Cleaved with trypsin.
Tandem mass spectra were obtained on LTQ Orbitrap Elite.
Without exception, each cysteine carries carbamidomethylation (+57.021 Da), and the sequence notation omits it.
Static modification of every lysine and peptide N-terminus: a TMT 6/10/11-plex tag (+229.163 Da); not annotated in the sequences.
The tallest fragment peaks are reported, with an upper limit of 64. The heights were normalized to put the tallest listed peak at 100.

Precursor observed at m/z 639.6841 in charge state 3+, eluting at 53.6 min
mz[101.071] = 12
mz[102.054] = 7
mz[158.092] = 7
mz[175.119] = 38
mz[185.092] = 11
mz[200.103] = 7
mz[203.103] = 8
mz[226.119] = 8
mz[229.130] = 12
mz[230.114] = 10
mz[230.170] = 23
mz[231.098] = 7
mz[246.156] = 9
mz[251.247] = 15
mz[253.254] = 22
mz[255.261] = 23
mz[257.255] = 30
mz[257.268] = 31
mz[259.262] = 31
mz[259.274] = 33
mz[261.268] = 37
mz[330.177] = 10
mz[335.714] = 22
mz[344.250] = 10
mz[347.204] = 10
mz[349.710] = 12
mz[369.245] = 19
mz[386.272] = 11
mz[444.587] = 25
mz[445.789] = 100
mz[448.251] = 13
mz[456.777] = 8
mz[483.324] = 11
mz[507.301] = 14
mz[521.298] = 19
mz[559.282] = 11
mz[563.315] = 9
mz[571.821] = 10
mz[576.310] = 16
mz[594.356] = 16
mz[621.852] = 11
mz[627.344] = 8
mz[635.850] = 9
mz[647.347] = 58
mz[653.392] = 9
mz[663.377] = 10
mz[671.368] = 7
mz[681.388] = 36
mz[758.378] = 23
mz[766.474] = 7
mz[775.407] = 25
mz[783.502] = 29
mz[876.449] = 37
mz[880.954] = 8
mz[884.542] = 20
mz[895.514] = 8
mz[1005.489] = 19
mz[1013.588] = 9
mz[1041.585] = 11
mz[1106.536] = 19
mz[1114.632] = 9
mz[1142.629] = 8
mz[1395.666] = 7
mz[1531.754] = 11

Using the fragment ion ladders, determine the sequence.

The precursor's neutral mass is 1916.030 Da, given m/z 639.6841 and charge 3+.

y ions read from the C-terminal end; the starting point is water plus a proton (19.018):
y1 175.119: +156.101 = R
y2 246.156: +71.037 = A
y3 347.204: +101.048 = T
y4 448.251: +101.047 = T
y5 576.310: +128.059 = Q
y6 647.347: +71.037 = A
y7 775.407: +128.060 = Q
y8 876.449: +101.042 = T
y9 1005.489: +129.040 = E
y10 1106.536: +101.047 = T
y ion 1531.754: +425.218 = an open gap
Going from the last y ion to the whole peptide (MH+): 385.28 = R with the terminal +229.16

b series, N-terminal residue first, counted from a proton (1.007):
b1 386.272: +385.265 = R with the terminal +229.16
b2 483.324: +97.052 = P
b ion 1041.585: +558.261 = an open gap
b ion 1142.629: +101.044 = T

Given the precursor mass, the b ion at 483.324 and the y ion at 1106.536 break bonds that are 328.19 apart: an open gap

Partial sequence: RP(328.19 Da)TETQAQTTAR.

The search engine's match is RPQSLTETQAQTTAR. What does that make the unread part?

QSL weighs 328.175, for the gap of 328.19.
Total: 1916.028 Da calculated, 1916.030 Da from the precursor.

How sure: very strong
Matched peaks: 101.071 = imm. Q | 102.054 = imm. E | 158.092 = y(1)-NH3 | 175.119 = y(1) | 185.092 = internal TT-H2O | 200.103 = internal QA | 203.103 = internal TT | 226.119 = internal PQ | 229.130 = y(2)-NH3 | 230.114 = internal TQ | 230.170 = cleaved tag | 231.098 = internal TE | 246.156 = y(2) | 330.177 = y(3)-NH3 | 347.204 = y(3) | 349.710 = b(4)++ | 386.272 = b(1) | 448.251 = y(4) | 456.777 = b(6)++ | 483.324 = b(2) | 521.298 = b(7)++ | 559.282 = y(5)-NH3 | 563.315 = b(8)-NH3++ | 571.821 = b(8)++ | 576.310 = y(5) | 594.356 = b(3)-NH3 | 627.344 = b(9)-NH3++ | 635.850 = b(9)++ | 647.347 = y(6) | 671.368 = b(10)++ | 681.388 = b(4)-NH3 | 758.378 = y(7)-NH3 | 775.407 = y(7) | 876.449 = y(8) | 895.514 = b(6)-NH3 | 1005.489 = y(9) | 1013.588 = a(7) | 1041.585 = b(7) | 1106.536 = y(10) | 1142.629 = b(8) | 1531.754 = y(14)